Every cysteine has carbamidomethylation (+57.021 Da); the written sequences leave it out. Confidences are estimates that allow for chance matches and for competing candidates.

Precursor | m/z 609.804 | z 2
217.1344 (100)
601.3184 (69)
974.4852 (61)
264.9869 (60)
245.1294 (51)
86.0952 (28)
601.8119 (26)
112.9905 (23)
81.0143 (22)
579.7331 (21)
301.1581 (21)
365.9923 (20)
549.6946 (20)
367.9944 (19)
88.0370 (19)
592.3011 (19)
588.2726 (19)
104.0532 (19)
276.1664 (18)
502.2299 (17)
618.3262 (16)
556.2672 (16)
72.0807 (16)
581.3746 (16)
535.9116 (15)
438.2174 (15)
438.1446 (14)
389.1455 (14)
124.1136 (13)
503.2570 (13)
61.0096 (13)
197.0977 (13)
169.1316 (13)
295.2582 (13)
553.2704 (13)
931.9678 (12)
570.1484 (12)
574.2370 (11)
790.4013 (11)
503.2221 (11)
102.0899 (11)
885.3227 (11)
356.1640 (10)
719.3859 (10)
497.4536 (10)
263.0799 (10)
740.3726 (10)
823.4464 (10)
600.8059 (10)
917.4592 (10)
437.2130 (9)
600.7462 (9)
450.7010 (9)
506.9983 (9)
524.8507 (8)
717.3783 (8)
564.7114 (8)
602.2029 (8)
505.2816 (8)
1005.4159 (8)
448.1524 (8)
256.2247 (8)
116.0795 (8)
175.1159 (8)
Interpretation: LMGAEVNEVTR
P(correct): 0.90
Elemental formula: C50H87N15O18S; Theoretical neutral mass: 1217.6074 Da; Matched intensity: 34%; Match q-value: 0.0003; Observed mass: 1217.593 Da; Order not fixed by the main ion series: A4-E5, N7-V9
Fragment annotation: 72.0807 = Imm-V, 86.0952 = Imm-L/I, 104.0532 = Imm-M, 175.1159 = y1, 217.1344 = a2, 245.1294 = b2, 276.1664 = y2, 389.1455 = internal MGAE, 502.2299 = b5, 553.2704 = y10++, 600.8059 = precursor-H2O++, 618.3262 = y5, 717.3783 = y6, 917.4592 = y8, 974.4852 = y9

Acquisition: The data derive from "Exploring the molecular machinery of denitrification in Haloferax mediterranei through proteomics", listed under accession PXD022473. The sample material stems from Haloferax mediterranei ATCC 33500. Conditions of this sample: strain: R-4 (ATCC 33500); material: membrane fraction (detergent micelles); genotype: wild type; treatment: anaerobic with 50 mM nitrate (denitrifying); time: 6 days anaerobic incubation; medium: 20% salt water with 0.5% yeast extract; extract: Triton X-100 solubilised membrane proteins; method: reversed-phase peptide LC, positive ESI QTOF, Auto MS/MS. Proteolysis: trypsin. Acquired with CID fragmentation.